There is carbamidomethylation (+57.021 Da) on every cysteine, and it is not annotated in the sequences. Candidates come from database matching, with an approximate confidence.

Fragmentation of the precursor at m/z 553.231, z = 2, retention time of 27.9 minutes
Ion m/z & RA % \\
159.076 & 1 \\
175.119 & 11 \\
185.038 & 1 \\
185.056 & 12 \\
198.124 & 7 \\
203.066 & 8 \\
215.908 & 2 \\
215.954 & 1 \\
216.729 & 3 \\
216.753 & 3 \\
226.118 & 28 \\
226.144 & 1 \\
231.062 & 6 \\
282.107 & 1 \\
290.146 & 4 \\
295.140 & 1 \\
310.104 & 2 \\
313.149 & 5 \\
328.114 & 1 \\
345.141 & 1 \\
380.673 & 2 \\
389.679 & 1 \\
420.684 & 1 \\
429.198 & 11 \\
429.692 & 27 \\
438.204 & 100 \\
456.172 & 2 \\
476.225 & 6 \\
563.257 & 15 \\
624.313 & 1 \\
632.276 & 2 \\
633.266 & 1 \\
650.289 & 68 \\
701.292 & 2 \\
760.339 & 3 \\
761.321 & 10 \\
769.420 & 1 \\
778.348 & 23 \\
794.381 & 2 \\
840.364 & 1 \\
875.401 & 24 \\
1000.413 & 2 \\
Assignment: DDPQSSWDR (prob. 99%)
Chemical formula: C45H64N14O19; Backbone bonds with an ion: 7 of 8; Taxon: Bos taurus; Peptide ends: one end was not made by the enzyme; Stretches of unproven order: none
Matched peaks: 175.119 = y1, 290.146 = y2, 476.225 = y3, 563.257 = y4, 650.289 = y5, 778.348 = y6, 389.679 = y6^2, 875.401 = y7, 438.204 = y7^2, 231.062 = b2, 328.114 = b3, 456.172 = b4, 632.276 = y5-18, 633.266 = y5-17, 760.339 = y6-18, 761.321 = y6-17, 380.673 = y6-18^2, 429.198 = y7-18^2, 429.692 = y7-17^2, 310.104 = b3-18, 203.066 = a2, 198.124 = internal PQ-28, 226.118 = internal PQ, 295.140 = internal PQS-18, 313.149 = internal PQS, 701.292 = internal PQSSWD

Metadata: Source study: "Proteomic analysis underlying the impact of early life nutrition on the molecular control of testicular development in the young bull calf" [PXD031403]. The sample was obtained from Bos taurus. Experimental condition: material: testes parenchyma. Digestion was done with trypsin. Acquisition: HCD on Q Exactive.